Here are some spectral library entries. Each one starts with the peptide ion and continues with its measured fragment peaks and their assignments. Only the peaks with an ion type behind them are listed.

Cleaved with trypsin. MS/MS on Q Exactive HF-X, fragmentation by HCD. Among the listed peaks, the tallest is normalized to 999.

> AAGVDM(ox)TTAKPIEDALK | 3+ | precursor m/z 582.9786
104.055 470 immonium M
115.089 999 a2
129.104 974 y1-H2O
130.089 214 y1-NH3
143.084 594 b2
147.115 581 y1
200.106 293 b3
260.201 171 y2
331.238 193 y3
667.364 202 y12(2+)
692.881 290 y13-CH4SO(2+)
724.879 663 y13(2+)
770.926 329 y15-CH4SO(2+)
785.453 476 y7
802.925 780 y15(2+)
Estimated confidence: high, 99%

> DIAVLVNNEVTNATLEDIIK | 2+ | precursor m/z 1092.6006
201.127 198 a2
229.121 337 b2
284.200 155 internal IAV
300.160 999 b3
399.230 891 b4
512.316 561 b5
611.381 163 b6
617.355 153 y5
831.482 174 y7
1016.562 184 y9
1117.625 443 y10
1216.702 234 y11
1459.761 168 y13
1573.824 371 y14
1672.911 194 y15
1785.942 133 y16
Estimated confidence: fairly high, 90%

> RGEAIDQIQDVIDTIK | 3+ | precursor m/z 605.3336
101.073 175 immonium Q
129.104 211 y1-H2O
130.088 89 y1-NH3
147.115 203 y1
197.131 72 internal TI-H2O
201.127 103 internal ID-CO
215.142 73 internal TI
229.120 120 internal ID
242.154 70 internal QI
244.096 255 internal DQ
260.200 88 y2
321.668 97 b6(2+)
361.249 124 y3
414.215 250 b4
457.262 116 y8-H2O(2+)
476.279 189 y4
499.306 71 a5
527.302 444 b5
642.329 448 b6
688.435 168 y6
770.390 999 b7
803.463 442 y7
855.480 111 a8
883.476 189 b8
913.509 85 y8-H2O
914.495 250 y8-NH3
931.523 356 y8
1044.610 76 y9
Estimated confidence: high, 99%

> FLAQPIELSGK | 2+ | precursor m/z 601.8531
101.073 101 immonium Q
120.083 735 immonium F
129.104 90 y1-H2O
147.115 86 y1
157.136 67 internal LA-CO
185.132 71 internal LA
200.106 174 internal AQ
201.126 124 internal LS
233.168 953 a2
261.164 629 b2
291.171 103 y3
332.201 176 b3
340.192 102 internal PIE
372.223 118 y7(2+)
404.257 119 y4
427.249 73 y8-H2O(2+)
453.277 66 internal PIEL
533.302 106 y5
540.310 54 internal PIELS
743.440 999 y7
854.473 156 y8-NH3
871.508 58 y8
942.540 449 y9
Estimated confidence: high, 99%

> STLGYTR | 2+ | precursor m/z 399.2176
136.078 32 immonium Y
143.119 10 internal LG-CO
158.095 14 y1-NH3
161.095 340 a2
171.079 134 b2-H2O
171.115 27 internal LG
175.122 95 y1
187.147 99 internal TL-CO
189.090 268 b2
197.132 56 internal TL-H2O
215.143 17 internal TL
259.144 53 y2-NH3
276.172 52 y2
284.164 87 b3-H2O
305.177 43 y5(2+)
322.145 11 internal GYT
359.197 12 b4
390.209 46 precursor-H2O(2+)
422.213 18 y3-NH3
439.236 127 y3
479.233 24 y4-NH3
496.259 999 y4
592.321 32 y5-NH3
609.345 809 y5
710.394 22 y6
Estimated confidence: high, 99%